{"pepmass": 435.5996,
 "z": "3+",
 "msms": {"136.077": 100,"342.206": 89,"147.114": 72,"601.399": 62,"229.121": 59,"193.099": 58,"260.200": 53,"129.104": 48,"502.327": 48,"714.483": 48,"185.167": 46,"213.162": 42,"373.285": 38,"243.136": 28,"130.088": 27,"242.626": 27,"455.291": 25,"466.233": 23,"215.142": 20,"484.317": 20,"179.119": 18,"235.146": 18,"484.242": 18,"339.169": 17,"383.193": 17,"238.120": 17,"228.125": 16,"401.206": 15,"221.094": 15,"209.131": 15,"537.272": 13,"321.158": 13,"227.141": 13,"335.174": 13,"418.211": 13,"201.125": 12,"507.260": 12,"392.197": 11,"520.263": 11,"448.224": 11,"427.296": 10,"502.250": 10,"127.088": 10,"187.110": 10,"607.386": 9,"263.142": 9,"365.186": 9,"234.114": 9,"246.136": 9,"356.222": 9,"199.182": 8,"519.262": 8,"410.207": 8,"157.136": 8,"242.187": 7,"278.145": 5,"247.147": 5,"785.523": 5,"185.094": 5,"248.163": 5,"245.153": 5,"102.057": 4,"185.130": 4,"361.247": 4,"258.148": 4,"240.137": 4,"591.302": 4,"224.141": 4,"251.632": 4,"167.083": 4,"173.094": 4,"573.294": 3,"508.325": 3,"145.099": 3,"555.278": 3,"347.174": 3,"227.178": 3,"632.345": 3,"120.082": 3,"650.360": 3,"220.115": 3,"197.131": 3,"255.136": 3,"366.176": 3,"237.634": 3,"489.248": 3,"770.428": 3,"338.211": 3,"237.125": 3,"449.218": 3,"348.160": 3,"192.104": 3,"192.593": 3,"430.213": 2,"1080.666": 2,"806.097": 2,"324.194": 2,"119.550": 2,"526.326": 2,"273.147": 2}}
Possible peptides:
  LDIIKN(deam)FSILK | 80%
  LDIIKNFSILK selected as M+1 | 15%
Peak labels (first sequence):
120.082 → imm(F)
129.104 → y1-H2O
130.088 → y1-NH3
147.114 → y1
201.125 → a2
229.121 → b2
242.187 → y2-H2O
260.200 → y2
324.194 → b3-H2O
342.206 → b3
373.285 → y3
427.296 → a4
455.291 → b4
607.386 → y5

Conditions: Organism of origin: Borreliella burgdorferi. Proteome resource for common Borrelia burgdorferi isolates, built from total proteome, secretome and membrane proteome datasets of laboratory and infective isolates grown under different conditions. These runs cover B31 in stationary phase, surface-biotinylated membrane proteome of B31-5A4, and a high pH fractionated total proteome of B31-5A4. Sample conditions: strain: B31; time: stationary phase; method: Q Exactive.